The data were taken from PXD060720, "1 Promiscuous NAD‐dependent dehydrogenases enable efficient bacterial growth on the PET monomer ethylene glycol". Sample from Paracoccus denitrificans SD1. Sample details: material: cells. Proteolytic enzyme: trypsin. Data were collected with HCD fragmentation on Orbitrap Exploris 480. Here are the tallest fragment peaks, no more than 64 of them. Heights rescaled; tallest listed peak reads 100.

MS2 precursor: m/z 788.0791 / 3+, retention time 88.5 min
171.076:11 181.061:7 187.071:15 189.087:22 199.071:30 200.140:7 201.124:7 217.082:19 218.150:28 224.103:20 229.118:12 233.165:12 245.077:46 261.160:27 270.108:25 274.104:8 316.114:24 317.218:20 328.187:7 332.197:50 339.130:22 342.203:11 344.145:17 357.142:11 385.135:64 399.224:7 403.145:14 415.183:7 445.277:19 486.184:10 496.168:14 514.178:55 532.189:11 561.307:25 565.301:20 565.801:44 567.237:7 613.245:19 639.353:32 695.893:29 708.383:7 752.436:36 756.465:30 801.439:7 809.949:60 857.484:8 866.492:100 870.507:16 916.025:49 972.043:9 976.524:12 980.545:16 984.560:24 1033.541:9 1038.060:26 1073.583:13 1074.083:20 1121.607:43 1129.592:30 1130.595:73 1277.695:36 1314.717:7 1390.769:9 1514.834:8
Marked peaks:
218.150  y2+ +AK
317.218  y3+ +V
445.277  y4+ +Q
756.465  y7+ +PTL
870.507  y8+ +N
1121.607  y10+ +HN
561.307  y10++
1277.695  y12+ +GV
639.353  y12++
1390.769  y13+ +L
695.893  y13++
752.436  y14++ +L
809.949  y15++ +D
866.492  y16++ +L
916.025  y17++ +V
980.545  y18++ +E
1038.060  y19++ +D
1073.583  y20++ +A
217.082  b2+ +ES
403.145  b4+ +AD
532.189  b5+ +E
200.140  y2-H2O+
201.124  y2-NH3+
801.439  y15-NH3++
857.484  y16-H2O++
972.043  y18-NH3++
199.071  b2-H2O+
270.108  b3-H2O+
385.135  b4-H2O+
514.178  b5-H2O+
613.245  b6-H2O+
189.087  a2+
187.071  int(AD)
229.118  int(EV)
245.077  int(DE)
274.104  int(SAD)
316.114  int(ADE)
328.187  int(VLD)
342.203  int(EVL)
344.145  int(DEV)
399.224  int(DLLG)
415.183  int(ADEV)
1074.083  y20++ iso1
What it could be: {"ESADEVLDLLGVHNNPTLQVAK": "99%"}
Modifications: none
Chemical formula: C102H168N28O36
Monoisotopic mass: 2361.2176 Da
Precursor mass error: -0.9 ppm
Share of listed intensity explained: 71%
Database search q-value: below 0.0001
From protein: Citrate synthase (Pden_3716, A1B8D9)
Order taken from the database: E1-S2, G11-V12, H13-N14, P16-L18, A21-K22